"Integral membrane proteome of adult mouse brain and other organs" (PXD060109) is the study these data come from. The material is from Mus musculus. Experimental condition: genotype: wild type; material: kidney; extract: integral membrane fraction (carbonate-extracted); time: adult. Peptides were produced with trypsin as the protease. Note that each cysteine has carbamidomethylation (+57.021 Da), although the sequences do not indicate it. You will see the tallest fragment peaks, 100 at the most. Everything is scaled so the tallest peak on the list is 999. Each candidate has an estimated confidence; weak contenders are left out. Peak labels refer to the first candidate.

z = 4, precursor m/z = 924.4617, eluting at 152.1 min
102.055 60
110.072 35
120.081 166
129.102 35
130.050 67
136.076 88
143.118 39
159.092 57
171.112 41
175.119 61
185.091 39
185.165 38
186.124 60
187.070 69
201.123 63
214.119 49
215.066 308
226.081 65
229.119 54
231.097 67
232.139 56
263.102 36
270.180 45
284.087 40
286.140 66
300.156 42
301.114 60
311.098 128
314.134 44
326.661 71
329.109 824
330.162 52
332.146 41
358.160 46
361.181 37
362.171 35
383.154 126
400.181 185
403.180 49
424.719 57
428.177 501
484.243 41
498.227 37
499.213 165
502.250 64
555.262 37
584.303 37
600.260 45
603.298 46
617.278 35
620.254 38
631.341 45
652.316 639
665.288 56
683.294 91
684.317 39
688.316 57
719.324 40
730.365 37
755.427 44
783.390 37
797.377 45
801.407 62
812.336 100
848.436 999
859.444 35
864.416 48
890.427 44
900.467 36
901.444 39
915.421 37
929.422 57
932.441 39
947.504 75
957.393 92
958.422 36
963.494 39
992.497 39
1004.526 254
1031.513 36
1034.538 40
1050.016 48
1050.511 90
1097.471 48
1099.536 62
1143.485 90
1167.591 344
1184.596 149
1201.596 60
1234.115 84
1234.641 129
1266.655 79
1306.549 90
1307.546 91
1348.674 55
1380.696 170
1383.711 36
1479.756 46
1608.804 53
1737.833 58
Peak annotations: y1 (175.12), y2 (232.14), y3 (361.18), y5 (555.26), y6 (652.32), y6(2+) (326.66), y8 (848.44), y8(2+) (424.72), y9 (947.50), y10 (1004.53), y11 (1167.59), y11(2+) (584.30), y12 (1266.66), y13 (1380.70), y14 (1479.76), y15 (1608.80), y16 (1737.83), y18(2+) (992.50), y19(2+) (1050.02), y20(2+) (1099.54), y22(2+) (1184.60), y23(2+) (1234.12), y26(2+) (1383.71), b2 (215.07), b3 (329.11), b4 (428.18), b5 (499.21), b6 (600.26), b9 (929.42), b3-H2O (311.10), b7-H2O (683.29), b8-H2O (812.34), b11-H2O (1097.47), a2 (187.07), a3 (301.11), a4 (400.18), int(VA-CO) (143.12), int(VA) (171.11), int(NV-CO) (186.12), int(EV-CO) (201.12), int(NV) (214.12), int(EV) (229.12), int(TE) (231.10), int(DF) (263.10), int(IVG) (270.18), int(VAD) (286.14), int(EVA) (300.16), int(TTE-H2O) (314.13), int(TEV) (330.16), int(TTE) (332.15), int(VEE) (358.16), int(VDF) (362.17), int(ATTE) (403.18), Imm-E (102.06), Imm-H (110.07), Imm-F (120.08), Imm-Y (136.08), y19(2+) 13C (1050.51)
Proposed peptides:
* [Formyl]-GENVATTEVADIVGLVDFVEEVNVYGVPVPGHEGR (85%)
Modified residues: formylation on the N-terminus; Molecular formula: C163H252N42O56; Theoretical neutral mass: 3693.8162 Da; Precursor error: +0.4 ppm; Explained intensity: 77%; Source protein: Long-chain fatty acid transport protein 2 (Slc27a2, O35488); Residues: 489-523; Neutral mass: 3693.818 Da